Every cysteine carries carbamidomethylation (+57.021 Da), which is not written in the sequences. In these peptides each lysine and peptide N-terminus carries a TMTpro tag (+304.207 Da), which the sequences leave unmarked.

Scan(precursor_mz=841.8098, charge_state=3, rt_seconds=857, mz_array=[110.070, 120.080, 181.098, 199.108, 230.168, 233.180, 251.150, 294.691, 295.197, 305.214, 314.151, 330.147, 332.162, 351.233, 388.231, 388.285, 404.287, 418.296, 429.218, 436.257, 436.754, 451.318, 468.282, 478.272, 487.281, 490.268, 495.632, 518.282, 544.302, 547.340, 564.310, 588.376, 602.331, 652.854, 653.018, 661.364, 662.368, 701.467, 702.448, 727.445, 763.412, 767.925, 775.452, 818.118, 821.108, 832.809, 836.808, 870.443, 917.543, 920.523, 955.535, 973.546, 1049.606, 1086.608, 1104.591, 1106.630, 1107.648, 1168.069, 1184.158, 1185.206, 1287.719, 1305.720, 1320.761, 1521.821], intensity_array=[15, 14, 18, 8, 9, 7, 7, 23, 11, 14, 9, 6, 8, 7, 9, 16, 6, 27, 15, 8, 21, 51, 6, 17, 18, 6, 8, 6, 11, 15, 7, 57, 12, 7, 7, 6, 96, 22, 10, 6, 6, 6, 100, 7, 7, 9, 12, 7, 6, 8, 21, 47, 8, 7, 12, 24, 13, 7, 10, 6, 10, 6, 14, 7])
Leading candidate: IEDLPTMVTLGNSFLHK
Certainty: 99%
Chemical formula: C102[13C]14H189N23[15N]4O32S | Backbone bonds with an ion: 13 of 16 | Protein: von Willebrand factor (VWF, P04275) | Protein positions: 1854-1870 | Taxon: Homo sapiens | Order taken from the database: P5-T6, T9-L10, S13-F14
Peak annotations: 775.452 b4+, 662.368 b3+, 588.376 y2+, 451.318 y1+, 973.546 b6+, 418.296 b1+, 1106.630 y7+, 294.691 y2++, 701.467 y3+, 955.535 b6-H2O+, 181.098 int PT-H2O, 110.070 imm H, 429.218 int PTMV, 547.340 b2+, 305.214 tag ion, 120.080 imm F, 1320.761 y9+, 1104.591 b7+, 314.151 int TMV-H2O, 1049.606 y6+, 332.162 int TMV, 199.108 int PT, 351.233 y3++, 251.150 int LH, 468.282 y5++, 330.147 int PTM, 917.543 y5-H2O+

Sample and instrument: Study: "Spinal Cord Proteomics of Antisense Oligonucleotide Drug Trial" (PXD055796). The sample was prepared from Homo sapiens. Experimental condition: run type: fraction series; material: spinal cord tissue; extract: high-pH reversed-phase peptide fraction; fraction: 28. The digest was prepared with trypsin. MS instrument: Orbitrap Astral | fragmentation: HCD.